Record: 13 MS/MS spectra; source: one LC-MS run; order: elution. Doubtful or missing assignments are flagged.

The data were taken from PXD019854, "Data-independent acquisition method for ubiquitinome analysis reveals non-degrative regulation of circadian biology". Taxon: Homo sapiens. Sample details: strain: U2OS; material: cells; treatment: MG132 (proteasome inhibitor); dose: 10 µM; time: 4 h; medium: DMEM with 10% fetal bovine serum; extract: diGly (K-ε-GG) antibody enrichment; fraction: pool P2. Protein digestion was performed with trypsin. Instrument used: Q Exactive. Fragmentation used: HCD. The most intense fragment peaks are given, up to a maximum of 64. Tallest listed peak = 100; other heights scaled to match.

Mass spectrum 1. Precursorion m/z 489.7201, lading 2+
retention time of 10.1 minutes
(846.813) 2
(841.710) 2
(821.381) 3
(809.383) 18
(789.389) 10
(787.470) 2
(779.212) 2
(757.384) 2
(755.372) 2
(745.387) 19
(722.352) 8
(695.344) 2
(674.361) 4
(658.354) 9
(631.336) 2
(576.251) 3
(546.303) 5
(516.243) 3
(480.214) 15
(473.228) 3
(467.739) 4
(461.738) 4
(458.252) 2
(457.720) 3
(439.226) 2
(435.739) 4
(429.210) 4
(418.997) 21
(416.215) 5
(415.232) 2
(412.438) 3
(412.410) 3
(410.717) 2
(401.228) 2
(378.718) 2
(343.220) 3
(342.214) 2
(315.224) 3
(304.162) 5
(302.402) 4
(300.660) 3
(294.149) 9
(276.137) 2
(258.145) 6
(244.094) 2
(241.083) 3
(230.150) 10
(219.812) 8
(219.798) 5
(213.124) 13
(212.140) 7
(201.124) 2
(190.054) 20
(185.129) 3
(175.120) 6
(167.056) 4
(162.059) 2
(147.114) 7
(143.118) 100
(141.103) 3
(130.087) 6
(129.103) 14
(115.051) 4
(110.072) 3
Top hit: [+42.0106]-M[+15.9949]DNAGKER
Posterior probability: 45%
Identified fragments:
162.059,a1
175.120,y1
190.054,b1
241.083,b2-CH4SO
304.162,y2
415.232,y3-NH3
457.720,precursor-CH4SO^2
674.361,y6
789.389,y7

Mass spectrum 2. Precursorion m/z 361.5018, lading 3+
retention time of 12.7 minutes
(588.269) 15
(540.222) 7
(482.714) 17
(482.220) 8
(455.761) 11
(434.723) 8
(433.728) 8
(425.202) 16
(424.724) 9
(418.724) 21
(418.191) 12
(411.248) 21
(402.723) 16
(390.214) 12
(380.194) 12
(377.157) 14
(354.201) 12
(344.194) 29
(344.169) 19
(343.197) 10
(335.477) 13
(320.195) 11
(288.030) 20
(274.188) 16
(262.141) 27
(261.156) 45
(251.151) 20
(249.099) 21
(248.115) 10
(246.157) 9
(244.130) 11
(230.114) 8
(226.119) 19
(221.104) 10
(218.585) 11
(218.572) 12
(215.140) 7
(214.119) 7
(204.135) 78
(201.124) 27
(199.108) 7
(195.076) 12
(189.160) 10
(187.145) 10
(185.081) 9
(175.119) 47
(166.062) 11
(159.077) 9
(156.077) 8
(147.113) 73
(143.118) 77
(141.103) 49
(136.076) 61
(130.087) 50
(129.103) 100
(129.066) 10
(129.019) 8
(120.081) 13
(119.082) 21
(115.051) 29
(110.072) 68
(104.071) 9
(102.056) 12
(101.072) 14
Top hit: TQQHYYDK
Posterior probability: 85%
Identified fragments:
101.072,immonium Q
110.072,immonium H
129.103,y1-H2O
130.087,y1-NH3
136.076,immonium Y
147.113,y1
230.114,b2
244.130,y2-H2O
262.141,y2
418.191,y6-H2O^2
425.202,y3
482.220,y7-H2O^2
482.714,y7-NH3^2
588.269,y4

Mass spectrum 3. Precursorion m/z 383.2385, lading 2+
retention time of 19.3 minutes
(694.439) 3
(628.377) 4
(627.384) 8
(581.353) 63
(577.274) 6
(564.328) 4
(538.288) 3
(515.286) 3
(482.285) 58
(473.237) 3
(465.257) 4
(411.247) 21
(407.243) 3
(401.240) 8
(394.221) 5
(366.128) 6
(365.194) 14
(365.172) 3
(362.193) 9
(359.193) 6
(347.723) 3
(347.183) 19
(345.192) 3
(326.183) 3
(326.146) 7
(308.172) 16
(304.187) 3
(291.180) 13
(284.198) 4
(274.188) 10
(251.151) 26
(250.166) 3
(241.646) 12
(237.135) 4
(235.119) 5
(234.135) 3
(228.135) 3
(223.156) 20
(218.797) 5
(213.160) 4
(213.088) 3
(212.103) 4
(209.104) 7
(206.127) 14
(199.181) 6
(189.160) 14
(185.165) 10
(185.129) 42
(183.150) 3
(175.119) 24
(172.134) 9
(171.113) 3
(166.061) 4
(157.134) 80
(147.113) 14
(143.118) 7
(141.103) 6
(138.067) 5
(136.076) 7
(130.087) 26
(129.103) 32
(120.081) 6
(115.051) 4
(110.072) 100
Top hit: ALVAHVR
Posterior probability: 90%
Identified fragments:
110.072,immonium H
143.118,VA-CO internal
157.134,a2
171.113,VA internal
175.119,y1
185.129,b2
185.165,LV-CO internal
209.104,AH internal
213.160,LV internal
237.135,HV internal
241.646,y4^2
274.188,y2
284.198,b3
291.180,y5^2
308.172,VAH internal
347.723,y6^2
394.221,y3-NH3
407.243,VAHV internal
411.247,y3
465.257,y4-NH3
482.285,y4
564.328,y5-NH3
581.353,y5
694.439,y6

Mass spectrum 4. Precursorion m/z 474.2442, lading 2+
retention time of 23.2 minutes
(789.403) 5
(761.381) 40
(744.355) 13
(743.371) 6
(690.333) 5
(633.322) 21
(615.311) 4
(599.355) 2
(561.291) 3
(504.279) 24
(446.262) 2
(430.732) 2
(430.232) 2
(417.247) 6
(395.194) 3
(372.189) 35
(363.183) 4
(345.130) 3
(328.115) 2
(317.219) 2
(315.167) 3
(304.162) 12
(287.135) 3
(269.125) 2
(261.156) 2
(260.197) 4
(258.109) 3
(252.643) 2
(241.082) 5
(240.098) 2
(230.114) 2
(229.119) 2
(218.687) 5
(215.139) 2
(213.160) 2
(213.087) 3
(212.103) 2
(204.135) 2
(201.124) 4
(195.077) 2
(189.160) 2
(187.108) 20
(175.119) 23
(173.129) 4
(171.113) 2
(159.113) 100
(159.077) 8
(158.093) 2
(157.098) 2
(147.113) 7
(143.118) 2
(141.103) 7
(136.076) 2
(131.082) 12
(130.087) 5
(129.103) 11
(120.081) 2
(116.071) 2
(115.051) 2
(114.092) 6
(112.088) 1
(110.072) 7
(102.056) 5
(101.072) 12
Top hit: EKGEK[+114.0429]DK
Posterior probability: 55%
Runners-up: SVSAADIER (20%)
More than one sequence is compatible with the scan.
Identified fragments for the leading candidate:
102.056,a1
129.103,y1-H2O
130.087,y1-NH3
147.113,y1
315.167,b3
504.279,y3
615.311,y4-H2O
633.322,y4

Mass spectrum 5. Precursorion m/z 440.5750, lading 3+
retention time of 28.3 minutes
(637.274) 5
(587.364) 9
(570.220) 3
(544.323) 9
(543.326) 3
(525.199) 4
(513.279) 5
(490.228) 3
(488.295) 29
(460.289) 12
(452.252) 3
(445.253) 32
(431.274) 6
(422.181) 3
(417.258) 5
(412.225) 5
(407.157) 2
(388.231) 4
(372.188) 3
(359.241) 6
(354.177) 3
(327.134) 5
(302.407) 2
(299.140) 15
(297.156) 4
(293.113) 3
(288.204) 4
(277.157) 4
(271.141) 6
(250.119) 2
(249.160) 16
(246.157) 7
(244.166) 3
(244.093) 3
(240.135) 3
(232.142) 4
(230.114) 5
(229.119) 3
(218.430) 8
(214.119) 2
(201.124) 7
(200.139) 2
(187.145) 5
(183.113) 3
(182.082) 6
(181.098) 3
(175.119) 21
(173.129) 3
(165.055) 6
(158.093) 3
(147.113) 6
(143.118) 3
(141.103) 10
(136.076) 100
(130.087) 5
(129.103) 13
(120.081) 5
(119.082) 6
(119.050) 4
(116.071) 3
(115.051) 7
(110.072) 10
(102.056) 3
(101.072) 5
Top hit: LYQEK[+114.0429]VGGVGR
Posterior probability: 80%
Identified fragments:
101.072,immonium Q
102.056,immonium E
115.051,GG internal
136.076,immonium Y
158.093,y1-NH3
175.119,y1
214.119,VGG internal
232.142,y2
249.160,a2
271.141,GGVG internal
277.157,b2
354.177,EK[+114.0429]-H2O internal
372.188,EK[+114.0429] internal
388.231,y4
445.253,y5
513.279,y9-H2O^2
544.323,y6

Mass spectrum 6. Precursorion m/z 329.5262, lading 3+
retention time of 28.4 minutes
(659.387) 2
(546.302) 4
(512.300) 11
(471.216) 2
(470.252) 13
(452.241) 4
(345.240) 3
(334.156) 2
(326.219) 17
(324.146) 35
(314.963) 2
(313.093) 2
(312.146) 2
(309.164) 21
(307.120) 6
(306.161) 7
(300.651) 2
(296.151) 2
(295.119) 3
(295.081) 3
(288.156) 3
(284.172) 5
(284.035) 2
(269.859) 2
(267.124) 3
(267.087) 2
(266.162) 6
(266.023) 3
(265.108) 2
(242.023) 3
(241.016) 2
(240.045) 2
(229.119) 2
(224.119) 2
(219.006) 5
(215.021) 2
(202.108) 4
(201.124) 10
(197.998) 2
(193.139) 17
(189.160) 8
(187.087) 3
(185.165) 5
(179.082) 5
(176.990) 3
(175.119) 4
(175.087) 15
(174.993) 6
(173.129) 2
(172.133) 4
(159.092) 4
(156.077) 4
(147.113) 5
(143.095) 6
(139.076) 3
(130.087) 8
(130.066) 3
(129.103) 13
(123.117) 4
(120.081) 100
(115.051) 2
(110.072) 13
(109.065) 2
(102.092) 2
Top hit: unidentified

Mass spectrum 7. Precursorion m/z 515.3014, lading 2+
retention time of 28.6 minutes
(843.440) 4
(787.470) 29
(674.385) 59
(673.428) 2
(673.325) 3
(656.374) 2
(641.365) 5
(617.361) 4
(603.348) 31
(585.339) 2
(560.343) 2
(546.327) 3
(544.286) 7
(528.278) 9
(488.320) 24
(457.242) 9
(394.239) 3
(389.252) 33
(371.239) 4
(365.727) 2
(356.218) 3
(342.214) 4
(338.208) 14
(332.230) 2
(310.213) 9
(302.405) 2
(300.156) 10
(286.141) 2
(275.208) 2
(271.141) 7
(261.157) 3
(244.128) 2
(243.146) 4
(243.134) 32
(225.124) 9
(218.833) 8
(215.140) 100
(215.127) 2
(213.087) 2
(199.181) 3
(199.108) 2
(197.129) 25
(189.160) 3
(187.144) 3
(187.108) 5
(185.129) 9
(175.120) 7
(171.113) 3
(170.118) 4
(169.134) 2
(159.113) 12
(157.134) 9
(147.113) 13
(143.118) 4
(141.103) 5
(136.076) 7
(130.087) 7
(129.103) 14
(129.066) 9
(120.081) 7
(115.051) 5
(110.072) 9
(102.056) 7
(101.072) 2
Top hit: EIIADVK[+114.0429]K
Posterior probability: 98%
Identified fragments:
102.056,a1
129.103,y1-H2O
130.087,y1-NH3
147.113,y1
157.134,IA-CO internal
185.129,IA internal
215.140,a2
225.124,b2-H2O
243.134,b2
286.141,ADV internal
300.156,IAD internal
338.208,b3-H2O
342.214,VK[+114.0429] internal
356.218,b3
371.239,y2-H2O
389.252,y2
394.239,y6^2
457.242,DVK[+114.0429] internal
488.320,y3
528.278,ADVK[+114.0429] internal
585.339,y4-H2O
603.348,y4
656.374,y5-H2O
674.385,y5
787.470,y6

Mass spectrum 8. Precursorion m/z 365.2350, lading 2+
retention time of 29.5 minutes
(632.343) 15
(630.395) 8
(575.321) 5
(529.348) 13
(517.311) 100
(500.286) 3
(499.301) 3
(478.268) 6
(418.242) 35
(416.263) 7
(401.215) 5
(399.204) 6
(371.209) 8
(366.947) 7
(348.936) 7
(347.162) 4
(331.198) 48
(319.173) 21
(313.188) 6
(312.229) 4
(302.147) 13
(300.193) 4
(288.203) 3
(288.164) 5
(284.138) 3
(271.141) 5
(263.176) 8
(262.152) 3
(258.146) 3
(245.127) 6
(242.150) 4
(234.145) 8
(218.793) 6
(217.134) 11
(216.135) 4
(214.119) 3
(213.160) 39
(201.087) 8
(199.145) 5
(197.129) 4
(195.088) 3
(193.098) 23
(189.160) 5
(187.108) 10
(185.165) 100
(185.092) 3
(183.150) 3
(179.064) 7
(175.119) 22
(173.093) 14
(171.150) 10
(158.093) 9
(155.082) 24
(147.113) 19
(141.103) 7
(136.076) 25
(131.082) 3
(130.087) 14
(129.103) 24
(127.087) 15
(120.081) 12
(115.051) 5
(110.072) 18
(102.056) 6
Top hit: VIVVGSR
Posterior probability: 95%
Identified fragments:
158.093,y1-NH3
171.150,VV-CO internal
175.119,y1
185.165,a2
199.145,VV internal
213.160,b2
245.127,y2-NH3
262.152,y2
302.147,y3-NH3
312.229,b3
319.173,y3
401.215,y4-NH3
418.242,y4
499.301,y5-H2O
500.286,y5-NH3
517.311,y5
630.395,y6

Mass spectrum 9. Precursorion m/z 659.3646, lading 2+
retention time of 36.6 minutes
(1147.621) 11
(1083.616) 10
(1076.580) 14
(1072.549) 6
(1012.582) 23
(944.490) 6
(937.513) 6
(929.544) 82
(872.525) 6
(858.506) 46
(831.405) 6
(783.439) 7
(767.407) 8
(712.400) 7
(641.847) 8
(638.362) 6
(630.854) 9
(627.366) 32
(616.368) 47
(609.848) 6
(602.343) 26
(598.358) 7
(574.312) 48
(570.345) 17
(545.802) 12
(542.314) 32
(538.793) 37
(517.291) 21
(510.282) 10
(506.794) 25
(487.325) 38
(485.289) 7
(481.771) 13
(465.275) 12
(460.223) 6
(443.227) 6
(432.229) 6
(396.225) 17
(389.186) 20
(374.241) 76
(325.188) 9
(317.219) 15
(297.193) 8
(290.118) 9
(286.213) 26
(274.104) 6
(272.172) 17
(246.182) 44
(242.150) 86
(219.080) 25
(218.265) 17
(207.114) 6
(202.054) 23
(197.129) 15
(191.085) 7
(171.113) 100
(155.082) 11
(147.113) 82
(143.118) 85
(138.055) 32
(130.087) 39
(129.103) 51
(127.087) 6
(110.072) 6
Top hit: K[+114.0429]AM[+15.9949]LQEQVLK
Posterior probability: 65%
Identified fragments:
129.103,y1-H2O
130.087,y1-NH3
147.113,y1
487.325,y4
598.358,y5-H2O
616.368,y5
627.366,precursor-CH4SO^2
638.362,b5-CH4SO
767.407,b6-CH4SO
831.405,b6

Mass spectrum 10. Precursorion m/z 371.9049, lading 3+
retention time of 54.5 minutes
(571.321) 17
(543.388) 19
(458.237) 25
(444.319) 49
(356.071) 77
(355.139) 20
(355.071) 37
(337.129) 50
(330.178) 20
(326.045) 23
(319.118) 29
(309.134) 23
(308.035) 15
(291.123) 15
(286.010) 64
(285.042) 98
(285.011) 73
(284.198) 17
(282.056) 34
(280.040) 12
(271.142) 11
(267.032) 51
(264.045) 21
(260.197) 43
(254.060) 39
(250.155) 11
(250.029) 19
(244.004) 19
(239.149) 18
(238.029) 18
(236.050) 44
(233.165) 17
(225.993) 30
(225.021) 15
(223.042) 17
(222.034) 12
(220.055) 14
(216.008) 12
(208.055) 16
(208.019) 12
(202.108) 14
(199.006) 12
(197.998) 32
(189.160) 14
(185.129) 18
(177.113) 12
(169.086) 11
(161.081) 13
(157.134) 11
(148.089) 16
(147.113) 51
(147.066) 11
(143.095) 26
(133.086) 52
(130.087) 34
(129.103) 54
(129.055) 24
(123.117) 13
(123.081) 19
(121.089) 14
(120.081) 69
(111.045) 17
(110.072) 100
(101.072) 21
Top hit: SK[+114.0429]QLVALLK
Posterior probability: 90%
Identified fragments:
101.072,immonium Q
129.103,y1-H2O
130.087,y1-NH3
147.113,y1
260.197,y2
330.178,b2
444.319,y4
458.237,b3
543.388,y5
571.321,b4

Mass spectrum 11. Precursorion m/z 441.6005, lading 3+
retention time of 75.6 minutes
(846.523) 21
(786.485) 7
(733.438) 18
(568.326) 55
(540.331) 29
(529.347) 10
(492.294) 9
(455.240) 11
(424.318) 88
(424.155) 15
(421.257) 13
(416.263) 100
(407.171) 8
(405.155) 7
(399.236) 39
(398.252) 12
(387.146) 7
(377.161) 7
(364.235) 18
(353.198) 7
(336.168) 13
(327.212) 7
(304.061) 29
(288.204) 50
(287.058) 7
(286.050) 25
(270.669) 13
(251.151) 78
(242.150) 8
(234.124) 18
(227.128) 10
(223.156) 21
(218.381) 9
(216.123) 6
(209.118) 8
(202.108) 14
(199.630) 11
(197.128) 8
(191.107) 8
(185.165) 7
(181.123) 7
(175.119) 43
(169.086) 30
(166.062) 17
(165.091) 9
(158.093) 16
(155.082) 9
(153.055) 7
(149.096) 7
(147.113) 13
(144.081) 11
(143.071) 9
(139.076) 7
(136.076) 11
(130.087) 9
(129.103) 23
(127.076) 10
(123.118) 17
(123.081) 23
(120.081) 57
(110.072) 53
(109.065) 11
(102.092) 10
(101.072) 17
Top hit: not identified

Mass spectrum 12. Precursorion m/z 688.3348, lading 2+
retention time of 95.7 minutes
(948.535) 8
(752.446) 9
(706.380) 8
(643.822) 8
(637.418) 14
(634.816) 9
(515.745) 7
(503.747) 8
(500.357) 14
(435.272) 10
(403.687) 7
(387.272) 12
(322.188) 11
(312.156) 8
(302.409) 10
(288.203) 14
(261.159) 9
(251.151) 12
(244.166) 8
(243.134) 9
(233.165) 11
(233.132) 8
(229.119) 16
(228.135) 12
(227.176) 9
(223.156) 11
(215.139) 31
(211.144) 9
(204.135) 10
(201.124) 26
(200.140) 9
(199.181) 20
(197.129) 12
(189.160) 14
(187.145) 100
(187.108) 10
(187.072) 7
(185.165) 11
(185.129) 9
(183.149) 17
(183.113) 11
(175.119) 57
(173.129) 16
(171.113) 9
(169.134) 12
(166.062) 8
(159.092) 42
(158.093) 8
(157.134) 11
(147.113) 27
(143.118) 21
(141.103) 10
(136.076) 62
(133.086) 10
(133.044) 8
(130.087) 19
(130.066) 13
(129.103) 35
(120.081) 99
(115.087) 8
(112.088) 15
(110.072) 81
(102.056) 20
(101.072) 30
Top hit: unidentified

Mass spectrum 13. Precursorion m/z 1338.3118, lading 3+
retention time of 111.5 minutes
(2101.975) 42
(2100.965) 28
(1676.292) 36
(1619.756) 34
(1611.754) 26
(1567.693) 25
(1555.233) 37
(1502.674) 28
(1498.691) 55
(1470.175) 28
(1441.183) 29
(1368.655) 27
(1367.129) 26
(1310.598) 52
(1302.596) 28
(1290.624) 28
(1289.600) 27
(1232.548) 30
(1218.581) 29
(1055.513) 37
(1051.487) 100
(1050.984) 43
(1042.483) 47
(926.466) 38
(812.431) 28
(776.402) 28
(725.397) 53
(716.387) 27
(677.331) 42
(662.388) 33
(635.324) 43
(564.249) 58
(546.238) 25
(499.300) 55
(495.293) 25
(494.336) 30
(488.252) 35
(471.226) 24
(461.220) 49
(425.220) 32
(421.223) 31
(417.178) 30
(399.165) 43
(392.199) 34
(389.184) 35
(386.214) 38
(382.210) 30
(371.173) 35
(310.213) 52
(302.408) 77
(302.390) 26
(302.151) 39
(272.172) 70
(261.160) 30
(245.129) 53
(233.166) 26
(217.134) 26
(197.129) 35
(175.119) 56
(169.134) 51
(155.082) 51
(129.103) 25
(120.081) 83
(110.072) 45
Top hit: VDGPFFLEIDFIGVFTDPAHTEEFAYENSPELNPR
Posterior probability: 90%
Identified fragments:
110.072,immonium H
120.081,immonium F
175.119,y1
272.172,y2
302.151,GPF internal
386.214,y3
392.199,PFF internal
417.178,DGPF internal
499.300,y4
725.397,y6
776.402,b7
812.431,y7
926.466,y8
1042.483,y18-NH3^2
1050.984,y18^2
1051.487,y18^2 M+1
1055.513,y9
1218.581,y10
1232.548,y21^2
1289.600,y11
1310.598,y23^2
1367.129,y24^2
2100.965,y18
2101.975,y18 M+1